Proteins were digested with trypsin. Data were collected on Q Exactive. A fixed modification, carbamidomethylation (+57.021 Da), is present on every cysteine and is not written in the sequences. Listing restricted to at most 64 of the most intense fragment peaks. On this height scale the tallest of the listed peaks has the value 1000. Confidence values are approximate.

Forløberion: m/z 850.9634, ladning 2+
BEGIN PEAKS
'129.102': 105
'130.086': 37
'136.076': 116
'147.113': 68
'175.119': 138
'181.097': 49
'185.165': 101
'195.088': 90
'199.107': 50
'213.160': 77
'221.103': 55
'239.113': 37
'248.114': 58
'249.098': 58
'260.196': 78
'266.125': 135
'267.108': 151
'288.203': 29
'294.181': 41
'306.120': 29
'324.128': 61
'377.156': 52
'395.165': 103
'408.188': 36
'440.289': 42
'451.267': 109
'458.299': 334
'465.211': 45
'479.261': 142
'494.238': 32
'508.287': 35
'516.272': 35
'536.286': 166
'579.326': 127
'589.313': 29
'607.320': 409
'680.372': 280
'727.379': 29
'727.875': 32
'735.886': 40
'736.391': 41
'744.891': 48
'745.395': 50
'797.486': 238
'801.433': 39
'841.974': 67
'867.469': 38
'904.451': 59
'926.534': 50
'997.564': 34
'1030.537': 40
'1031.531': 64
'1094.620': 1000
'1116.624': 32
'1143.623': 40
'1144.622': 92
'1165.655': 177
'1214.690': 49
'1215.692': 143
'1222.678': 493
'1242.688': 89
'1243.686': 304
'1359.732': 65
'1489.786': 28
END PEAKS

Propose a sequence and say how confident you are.
  VIEHGAPAEPLEAVLR [90%]

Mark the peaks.
1094.620  y(10)
1222.678  y(12)
607.320  b(6)
680.372  y(13)++
797.486  y(7)
1165.655  y(11)
536.286  b(5)
267.108  int EH
479.261  b(4)
175.119  y(1)
266.125  int HGA
579.326  a(6)
451.267  a(4)
395.165  int EHGA
185.165  a(2)
195.088  int HG
213.160  b(2)
1359.732  y(13)
324.128  int EHG
904.451  b(9)
249.098  int EH-H2O
926.534  y(8)
745.395  y(14)++ iso1
744.891  y(14)++
736.391  y(14)-H2O++ iso1
735.886  y(14)-H2O++
801.433  y(15)++
239.113  int EH-CO
508.287  a(5)
997.564  y(9)
589.313  b(6)-H2O
306.120  int EHG-H2O
288.203  y(2)

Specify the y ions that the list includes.
y1, y2, y7, y8, y9, y10, y11, y12, y13, y14 and y15.